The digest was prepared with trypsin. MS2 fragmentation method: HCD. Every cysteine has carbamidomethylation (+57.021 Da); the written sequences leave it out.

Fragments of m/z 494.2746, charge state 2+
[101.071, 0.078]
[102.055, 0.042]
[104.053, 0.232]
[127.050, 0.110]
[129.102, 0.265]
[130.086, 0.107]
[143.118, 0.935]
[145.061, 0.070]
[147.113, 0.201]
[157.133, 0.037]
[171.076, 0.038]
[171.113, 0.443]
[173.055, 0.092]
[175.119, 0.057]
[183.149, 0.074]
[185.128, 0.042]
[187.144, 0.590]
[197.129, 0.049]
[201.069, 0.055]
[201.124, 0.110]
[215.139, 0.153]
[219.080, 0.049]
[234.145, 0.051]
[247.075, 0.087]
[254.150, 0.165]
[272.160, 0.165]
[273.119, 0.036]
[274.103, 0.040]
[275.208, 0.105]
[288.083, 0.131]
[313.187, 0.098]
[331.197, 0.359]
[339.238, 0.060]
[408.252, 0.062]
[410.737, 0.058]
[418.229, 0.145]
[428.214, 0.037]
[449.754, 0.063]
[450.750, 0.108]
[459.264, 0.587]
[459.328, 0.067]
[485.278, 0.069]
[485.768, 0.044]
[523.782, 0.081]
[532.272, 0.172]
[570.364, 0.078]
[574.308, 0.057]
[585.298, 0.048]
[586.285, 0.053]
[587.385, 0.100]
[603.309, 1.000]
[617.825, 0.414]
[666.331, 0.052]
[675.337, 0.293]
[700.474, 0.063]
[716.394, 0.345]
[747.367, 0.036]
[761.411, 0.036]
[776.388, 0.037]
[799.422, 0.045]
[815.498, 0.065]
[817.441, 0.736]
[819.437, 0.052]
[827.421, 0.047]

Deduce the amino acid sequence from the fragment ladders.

Precursor (2+) at m/z 494.2746: neutral mass 986.535 Da.

Beginning at water plus a proton (19.018), read the y ions from the C-terminus:
y1 147.113: +128.095 = K
y2 234.145: +87.032 = S
y3 331.197: +97.052 = P
y4 418.229: +87.032 = S
y5 532.272: +114.043 = N
y6 603.309: +71.037 = A
y7 716.394: +113.085 = L/I
y8 817.441: +101.047 = T
The last y ion falls 170.10 short of MH+, which corresponds to a gap that may be A + V, or G + L/I (this step gives no order)

The b series goes from the N-terminus, and its starting value is a proton (1.007):
b2 171.113: +170.106 = a gap that may be A + V, or G + L/I (this step gives no order)
b3 272.160: +101.047 = T

Combined: [170.106]TLANSPSK. These steps give only the mass of each gap. L is written for L/I.

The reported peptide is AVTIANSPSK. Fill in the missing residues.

170.106: AV, 170.106 by calculation
Peptide mass: 986.540 Da (calculated).

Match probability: 0.99
Peak annotations: 603.309 -> y6, 143.118 -> a2, 817.441 -> y8, 187.144 -> int(TI-CO), 171.113 -> b2, 331.197 -> y3, 716.394 -> y7, 129.102 -> y1-H2O, 147.113 -> y1, 532.272 -> y5, 254.150 -> b3-H2O, 272.160 -> b3, 215.139 -> int(TI), 418.229 -> y4, 201.124 -> int(VT), 130.086 -> y1-NH3, 313.187 -> y3-H2O, 449.754 -> y9-H2O^2+, 586.285 -> y6-NH3, 234.145 -> y2, 197.129 -> int(TI-H2O), 585.298 -> y6-H2O, 485.768 -> parent-NH3^2+, 185.128 -> int(IA), 157.133 -> int(IA-CO), 273.119 -> int(ANS)